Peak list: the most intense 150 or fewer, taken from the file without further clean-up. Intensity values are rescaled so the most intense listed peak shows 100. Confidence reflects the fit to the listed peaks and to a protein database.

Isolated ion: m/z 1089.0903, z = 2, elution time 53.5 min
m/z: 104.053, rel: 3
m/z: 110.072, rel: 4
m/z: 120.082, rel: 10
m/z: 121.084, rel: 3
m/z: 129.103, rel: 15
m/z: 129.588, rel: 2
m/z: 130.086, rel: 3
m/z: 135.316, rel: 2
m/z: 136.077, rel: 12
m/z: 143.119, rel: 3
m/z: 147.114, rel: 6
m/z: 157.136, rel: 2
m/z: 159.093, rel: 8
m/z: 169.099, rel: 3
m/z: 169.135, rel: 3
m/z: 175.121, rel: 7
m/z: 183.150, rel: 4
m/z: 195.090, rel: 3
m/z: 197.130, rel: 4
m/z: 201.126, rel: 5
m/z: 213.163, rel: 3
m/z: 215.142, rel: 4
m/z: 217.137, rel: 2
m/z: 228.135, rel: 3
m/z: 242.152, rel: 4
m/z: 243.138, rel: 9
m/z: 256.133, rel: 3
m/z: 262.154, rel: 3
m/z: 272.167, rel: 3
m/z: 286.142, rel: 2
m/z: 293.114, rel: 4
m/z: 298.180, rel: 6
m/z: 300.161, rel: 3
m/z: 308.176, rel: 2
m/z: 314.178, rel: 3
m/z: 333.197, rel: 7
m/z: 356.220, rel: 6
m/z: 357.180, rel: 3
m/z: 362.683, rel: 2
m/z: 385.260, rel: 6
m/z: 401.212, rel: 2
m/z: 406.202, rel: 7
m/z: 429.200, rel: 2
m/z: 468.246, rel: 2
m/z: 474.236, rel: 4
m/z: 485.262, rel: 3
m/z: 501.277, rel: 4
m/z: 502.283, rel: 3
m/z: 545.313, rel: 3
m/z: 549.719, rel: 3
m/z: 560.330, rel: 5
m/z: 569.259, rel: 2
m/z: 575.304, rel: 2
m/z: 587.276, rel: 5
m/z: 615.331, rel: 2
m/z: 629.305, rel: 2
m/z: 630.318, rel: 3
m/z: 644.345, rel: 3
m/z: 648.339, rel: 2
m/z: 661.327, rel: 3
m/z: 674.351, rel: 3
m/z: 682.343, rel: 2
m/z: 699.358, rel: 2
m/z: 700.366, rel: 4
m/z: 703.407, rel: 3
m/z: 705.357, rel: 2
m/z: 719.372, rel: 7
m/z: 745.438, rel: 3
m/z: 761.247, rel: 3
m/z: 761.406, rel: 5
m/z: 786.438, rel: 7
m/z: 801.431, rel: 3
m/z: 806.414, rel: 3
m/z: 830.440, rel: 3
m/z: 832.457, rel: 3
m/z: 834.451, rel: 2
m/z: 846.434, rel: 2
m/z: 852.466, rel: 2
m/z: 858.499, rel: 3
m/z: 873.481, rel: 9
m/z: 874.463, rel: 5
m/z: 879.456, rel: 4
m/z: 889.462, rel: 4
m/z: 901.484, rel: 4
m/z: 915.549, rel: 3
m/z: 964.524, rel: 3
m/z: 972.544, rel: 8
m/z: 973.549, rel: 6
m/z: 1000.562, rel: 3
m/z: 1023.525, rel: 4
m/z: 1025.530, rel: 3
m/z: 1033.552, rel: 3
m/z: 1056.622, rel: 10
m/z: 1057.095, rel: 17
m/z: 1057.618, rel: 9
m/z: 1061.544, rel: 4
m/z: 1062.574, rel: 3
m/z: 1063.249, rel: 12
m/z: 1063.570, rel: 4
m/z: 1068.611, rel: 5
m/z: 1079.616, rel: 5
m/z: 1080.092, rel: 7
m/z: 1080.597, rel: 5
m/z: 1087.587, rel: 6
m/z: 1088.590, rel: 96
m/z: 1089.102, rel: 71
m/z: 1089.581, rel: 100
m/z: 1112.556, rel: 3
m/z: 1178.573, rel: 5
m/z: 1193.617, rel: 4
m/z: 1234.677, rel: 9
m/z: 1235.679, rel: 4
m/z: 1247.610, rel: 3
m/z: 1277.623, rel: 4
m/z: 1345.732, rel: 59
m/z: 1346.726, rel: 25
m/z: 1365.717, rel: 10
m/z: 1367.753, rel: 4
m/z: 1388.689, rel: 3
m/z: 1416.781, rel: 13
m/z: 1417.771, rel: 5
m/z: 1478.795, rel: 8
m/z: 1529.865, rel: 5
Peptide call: ELLYELAPYLVSPSGWLAR
Est. probability: 0.99
Mass error: +4.2 ppm
Matched intensity: 34%
Bonds covered: 10 of 18
Protein: Glycosyl transferase, group 1 family protein (DVU_1803, Q72B35)
Residues: 133-151
Species: Nitratidesulfovibrio vulgaris
Residues the ladder does not order: E1-L2, Y4-E5, P8-L10, P13-G15, W16-A18
Marked peaks: 175.121 = y1; 545.313 = y4; 786.438 = y7; 873.481 = y8; 972.544 = y9; 1345.732 = y12; 1416.781 = y13; 1529.865 = y14; 243.138 = b2; 356.220 = b3; 648.339 = b5; 761.406 = b6; 832.457 = b7; 1068.611 = y10-NH3; 700.366 = y13-NH3++; 501.277 = b4-H2O; 630.318 = b5-H2O; 215.142 = a2; 1080.092 = parent-H2O++; 1089.102 = parent++; 406.202 = internal LYE; 136.077 = imm(Y); 159.093 = imm(W); 502.283 = b4-H2O M+1; 973.549 = y9 M+1; 1080.597 = parent-H2O++ M+1; 1346.726 = y12 M+1

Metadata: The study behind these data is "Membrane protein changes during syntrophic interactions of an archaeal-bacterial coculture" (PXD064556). The study covers Nitratidesulfovibrio vulgaris str. Hildenborough and Methanococcus maripaludis S2. The proteins had been digested by trypsin. Mass spectrometer: Orbitrap Exploris 480. Fragmentation method: HCD.